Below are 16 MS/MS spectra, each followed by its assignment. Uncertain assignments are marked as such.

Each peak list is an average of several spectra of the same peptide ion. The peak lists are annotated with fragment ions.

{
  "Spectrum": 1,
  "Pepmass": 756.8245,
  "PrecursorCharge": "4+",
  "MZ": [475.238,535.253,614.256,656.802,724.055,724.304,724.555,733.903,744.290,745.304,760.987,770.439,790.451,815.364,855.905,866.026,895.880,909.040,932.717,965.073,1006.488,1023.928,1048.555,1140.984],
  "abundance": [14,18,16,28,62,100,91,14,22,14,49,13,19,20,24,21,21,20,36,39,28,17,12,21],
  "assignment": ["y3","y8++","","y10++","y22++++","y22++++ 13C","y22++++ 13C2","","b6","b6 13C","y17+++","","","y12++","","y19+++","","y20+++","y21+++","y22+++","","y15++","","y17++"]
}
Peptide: MPAEWEPHEQC[Carbamidomethyl]WMGWPERPDNWR [probable]

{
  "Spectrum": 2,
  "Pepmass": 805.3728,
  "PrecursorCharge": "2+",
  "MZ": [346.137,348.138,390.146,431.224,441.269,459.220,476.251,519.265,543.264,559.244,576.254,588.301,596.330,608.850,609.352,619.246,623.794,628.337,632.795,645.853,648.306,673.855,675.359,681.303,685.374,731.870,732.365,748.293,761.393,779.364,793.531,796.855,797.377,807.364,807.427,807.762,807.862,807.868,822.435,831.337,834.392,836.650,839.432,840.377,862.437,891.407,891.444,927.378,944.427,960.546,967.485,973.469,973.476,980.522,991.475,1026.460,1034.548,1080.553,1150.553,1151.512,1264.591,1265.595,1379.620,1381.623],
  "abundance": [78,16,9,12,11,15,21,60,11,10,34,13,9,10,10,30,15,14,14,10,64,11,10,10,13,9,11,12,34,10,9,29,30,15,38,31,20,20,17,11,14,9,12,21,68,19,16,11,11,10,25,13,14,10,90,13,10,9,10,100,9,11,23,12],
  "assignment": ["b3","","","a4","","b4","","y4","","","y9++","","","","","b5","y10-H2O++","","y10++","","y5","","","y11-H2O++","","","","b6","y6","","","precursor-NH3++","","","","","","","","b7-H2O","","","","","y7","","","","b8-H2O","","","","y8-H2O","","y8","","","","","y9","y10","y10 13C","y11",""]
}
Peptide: MVDLC[Carbamidomethyl]ETLENMVR [confident]

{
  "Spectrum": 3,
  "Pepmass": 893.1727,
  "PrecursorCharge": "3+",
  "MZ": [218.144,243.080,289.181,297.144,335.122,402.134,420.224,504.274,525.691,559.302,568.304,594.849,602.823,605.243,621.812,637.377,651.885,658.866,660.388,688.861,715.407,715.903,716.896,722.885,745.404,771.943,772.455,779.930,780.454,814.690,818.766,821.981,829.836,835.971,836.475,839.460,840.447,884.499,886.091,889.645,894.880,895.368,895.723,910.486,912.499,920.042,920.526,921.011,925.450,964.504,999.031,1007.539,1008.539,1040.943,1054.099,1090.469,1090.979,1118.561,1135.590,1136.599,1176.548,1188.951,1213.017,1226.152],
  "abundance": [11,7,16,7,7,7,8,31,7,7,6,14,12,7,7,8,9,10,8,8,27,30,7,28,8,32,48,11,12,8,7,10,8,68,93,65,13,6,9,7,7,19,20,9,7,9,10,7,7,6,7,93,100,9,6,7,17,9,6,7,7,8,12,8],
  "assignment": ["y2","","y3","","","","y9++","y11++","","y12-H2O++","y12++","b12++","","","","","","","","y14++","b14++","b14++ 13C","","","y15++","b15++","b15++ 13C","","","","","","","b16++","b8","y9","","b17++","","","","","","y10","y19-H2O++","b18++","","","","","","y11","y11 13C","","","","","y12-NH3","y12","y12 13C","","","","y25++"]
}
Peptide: LLPSGRPDPVGVLQLQPAPGLDPAAAK [probable]

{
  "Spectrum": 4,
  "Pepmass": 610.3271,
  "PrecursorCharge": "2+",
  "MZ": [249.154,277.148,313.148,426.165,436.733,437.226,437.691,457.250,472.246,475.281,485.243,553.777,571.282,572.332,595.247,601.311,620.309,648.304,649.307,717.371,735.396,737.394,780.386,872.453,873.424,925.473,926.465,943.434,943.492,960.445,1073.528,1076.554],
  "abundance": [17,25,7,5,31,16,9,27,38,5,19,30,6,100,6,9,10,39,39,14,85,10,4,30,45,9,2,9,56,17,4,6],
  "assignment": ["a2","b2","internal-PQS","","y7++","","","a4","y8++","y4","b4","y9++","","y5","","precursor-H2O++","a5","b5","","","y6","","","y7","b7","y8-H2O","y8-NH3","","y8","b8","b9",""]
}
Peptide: LYAHYPQSLK [confident]

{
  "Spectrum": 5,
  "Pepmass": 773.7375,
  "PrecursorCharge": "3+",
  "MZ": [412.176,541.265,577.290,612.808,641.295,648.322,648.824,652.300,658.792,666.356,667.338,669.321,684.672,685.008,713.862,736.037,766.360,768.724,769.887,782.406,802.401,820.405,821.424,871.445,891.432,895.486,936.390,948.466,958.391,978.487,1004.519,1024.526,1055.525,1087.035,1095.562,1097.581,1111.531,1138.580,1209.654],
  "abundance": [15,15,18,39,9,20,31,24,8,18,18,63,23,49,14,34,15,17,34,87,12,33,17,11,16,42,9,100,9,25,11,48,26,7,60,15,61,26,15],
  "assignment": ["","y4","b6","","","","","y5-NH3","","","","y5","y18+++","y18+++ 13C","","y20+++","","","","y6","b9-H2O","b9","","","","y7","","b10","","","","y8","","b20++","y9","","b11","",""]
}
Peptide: LPGPPDVGSQYLAELLQEHQK [confident]

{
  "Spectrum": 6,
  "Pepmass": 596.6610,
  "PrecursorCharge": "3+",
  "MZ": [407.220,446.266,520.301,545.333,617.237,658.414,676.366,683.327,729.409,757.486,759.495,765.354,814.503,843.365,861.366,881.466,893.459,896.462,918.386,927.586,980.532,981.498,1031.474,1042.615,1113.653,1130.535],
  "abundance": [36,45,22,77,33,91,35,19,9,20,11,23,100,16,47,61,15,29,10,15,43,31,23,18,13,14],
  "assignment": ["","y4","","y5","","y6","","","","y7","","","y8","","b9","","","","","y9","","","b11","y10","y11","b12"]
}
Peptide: MISGASQADIGVLVISAR [probable]

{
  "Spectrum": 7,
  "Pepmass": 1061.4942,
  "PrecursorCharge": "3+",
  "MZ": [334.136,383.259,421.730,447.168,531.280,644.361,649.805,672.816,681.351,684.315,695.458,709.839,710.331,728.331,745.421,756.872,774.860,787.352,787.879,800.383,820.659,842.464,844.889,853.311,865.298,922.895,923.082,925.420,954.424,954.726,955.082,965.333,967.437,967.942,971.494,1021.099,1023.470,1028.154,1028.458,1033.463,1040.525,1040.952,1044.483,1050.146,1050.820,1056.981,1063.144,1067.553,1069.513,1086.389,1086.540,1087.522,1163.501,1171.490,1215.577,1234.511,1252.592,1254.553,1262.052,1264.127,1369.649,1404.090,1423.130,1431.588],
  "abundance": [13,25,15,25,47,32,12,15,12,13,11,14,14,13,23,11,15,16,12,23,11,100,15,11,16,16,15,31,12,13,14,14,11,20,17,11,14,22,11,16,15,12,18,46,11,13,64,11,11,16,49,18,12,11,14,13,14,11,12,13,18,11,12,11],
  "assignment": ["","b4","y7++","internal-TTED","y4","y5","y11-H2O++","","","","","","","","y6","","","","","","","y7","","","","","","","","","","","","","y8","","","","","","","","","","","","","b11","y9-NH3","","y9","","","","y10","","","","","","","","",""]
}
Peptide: LIVGPQLSDGSYN[Deamidated]DGTM[Oxidation]TTEDEPTLDQLR [probable]

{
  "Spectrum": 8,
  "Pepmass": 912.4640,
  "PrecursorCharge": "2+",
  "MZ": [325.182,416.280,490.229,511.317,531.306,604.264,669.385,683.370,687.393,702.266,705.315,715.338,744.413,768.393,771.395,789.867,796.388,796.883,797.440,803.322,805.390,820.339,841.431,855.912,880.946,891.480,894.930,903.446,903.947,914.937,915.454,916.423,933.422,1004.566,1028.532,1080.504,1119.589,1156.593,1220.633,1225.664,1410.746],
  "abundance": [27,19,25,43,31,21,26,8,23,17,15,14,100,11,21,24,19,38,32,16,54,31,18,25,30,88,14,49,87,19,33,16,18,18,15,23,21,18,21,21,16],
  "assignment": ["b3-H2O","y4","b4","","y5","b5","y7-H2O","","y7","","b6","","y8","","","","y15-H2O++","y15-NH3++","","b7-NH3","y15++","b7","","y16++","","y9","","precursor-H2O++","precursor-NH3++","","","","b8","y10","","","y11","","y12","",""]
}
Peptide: LTQM[Oxidation]NTDLFGGVDAVVK [confident]

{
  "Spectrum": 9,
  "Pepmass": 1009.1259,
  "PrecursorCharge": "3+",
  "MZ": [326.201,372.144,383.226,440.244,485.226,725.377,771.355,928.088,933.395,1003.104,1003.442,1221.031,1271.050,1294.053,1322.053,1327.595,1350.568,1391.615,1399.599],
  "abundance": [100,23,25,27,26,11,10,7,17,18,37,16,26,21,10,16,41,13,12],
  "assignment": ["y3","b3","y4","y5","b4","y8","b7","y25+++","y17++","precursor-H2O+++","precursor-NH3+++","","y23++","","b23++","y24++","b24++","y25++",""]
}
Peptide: NEQLTANYLLDHMHEFDNDDGLGGPPL [probable]

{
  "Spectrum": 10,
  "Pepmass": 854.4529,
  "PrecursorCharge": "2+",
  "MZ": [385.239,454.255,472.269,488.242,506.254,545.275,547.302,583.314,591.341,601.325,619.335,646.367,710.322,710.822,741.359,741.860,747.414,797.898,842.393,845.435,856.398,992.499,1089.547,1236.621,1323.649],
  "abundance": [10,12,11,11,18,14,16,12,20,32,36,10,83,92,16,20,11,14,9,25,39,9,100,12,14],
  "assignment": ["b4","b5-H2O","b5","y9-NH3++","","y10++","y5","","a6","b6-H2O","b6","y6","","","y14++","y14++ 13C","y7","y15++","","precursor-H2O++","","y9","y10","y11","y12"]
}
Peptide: LLGTSFPNMTVAEVTK [confident]

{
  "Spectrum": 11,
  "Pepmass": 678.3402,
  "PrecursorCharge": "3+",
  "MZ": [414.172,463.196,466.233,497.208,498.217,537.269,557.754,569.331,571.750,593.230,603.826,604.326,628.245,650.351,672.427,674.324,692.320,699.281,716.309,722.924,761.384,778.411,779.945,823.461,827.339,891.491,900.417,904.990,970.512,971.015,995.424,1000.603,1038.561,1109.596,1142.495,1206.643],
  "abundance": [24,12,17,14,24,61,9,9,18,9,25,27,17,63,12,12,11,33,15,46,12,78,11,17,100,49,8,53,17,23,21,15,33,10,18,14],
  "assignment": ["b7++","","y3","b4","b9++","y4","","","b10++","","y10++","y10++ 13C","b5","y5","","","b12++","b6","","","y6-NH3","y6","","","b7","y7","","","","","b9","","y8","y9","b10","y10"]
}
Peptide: PHFDMAQPAFLQIAQYR [confident]

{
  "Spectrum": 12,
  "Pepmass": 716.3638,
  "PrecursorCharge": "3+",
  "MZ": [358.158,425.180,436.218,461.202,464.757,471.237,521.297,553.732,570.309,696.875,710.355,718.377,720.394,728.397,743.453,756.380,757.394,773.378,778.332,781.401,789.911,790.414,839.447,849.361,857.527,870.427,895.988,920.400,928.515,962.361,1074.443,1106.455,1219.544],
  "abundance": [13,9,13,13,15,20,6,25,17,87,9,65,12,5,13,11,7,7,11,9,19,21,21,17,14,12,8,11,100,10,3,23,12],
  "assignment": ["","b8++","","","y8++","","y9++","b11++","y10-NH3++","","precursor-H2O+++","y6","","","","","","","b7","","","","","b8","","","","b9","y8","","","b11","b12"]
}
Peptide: LHAEPDDAAADLPLPALFDR [probable]

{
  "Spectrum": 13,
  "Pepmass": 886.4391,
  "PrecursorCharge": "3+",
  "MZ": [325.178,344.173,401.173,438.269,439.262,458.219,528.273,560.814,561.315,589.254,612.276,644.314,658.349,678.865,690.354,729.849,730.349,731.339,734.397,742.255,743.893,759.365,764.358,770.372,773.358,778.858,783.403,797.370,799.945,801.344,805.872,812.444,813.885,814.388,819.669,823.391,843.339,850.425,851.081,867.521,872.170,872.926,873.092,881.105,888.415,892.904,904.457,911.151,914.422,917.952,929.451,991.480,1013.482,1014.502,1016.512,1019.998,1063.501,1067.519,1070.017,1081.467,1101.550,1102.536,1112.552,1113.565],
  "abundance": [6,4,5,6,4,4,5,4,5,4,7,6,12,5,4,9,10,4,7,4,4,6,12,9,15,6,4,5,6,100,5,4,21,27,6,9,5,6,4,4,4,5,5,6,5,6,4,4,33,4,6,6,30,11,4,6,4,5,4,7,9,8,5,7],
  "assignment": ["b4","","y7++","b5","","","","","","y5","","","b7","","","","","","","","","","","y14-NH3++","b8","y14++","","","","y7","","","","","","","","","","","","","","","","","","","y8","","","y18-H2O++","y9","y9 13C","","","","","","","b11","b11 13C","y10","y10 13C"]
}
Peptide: PGGLIGYDNTLWNGSVVLPDDAPMR [probable]

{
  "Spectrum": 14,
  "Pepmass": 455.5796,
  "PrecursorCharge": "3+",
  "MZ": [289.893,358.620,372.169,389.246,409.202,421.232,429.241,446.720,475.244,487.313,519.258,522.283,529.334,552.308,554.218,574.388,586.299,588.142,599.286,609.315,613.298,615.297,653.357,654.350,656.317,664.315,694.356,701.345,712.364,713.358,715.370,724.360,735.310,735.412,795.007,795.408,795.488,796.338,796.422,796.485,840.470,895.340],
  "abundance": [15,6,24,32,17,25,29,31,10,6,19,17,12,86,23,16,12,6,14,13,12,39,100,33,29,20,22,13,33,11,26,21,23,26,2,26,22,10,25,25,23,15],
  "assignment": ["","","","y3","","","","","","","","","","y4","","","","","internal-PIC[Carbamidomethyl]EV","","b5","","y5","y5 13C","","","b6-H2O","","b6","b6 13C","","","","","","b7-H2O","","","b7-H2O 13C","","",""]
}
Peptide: LPIC[Carbamidomethyl]EVTYTLR [probable]

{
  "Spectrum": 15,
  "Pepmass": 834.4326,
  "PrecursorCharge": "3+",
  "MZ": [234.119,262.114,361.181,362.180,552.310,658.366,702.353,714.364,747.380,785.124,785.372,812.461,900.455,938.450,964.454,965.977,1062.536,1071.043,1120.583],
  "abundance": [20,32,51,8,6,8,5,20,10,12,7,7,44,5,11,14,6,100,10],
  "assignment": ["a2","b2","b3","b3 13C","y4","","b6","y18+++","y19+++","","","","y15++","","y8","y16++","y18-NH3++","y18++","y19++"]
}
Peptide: NFVPLMPLFLDLHMGSHTYLR [probable]

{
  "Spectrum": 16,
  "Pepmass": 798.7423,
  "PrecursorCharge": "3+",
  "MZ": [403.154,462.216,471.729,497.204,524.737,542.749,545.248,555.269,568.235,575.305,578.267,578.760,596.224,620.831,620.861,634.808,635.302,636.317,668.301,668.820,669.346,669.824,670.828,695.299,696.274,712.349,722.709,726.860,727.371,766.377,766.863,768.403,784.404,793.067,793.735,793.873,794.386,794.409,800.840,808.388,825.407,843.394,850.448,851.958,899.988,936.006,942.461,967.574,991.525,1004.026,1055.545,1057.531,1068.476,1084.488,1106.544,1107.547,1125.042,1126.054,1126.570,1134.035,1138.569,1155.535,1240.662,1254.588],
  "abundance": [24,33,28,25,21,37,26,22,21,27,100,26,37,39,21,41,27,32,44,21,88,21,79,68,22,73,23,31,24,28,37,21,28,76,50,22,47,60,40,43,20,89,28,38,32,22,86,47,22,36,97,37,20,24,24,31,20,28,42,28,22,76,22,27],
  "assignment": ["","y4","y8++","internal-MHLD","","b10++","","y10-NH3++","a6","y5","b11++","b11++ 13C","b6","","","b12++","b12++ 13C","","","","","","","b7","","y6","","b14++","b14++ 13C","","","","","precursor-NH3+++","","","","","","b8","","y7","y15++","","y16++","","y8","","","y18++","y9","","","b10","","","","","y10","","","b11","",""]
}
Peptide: NN[Deamidated]ASHAVLFEALALVMHLDAEK [possible] / N[Deamidated]NASHAVLFEALALVMHLDAEK [possible]
Positional isomers that this scan does not fully resolve.

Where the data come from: Taxonomy: Zea mays. Note that fragmentation was by CID.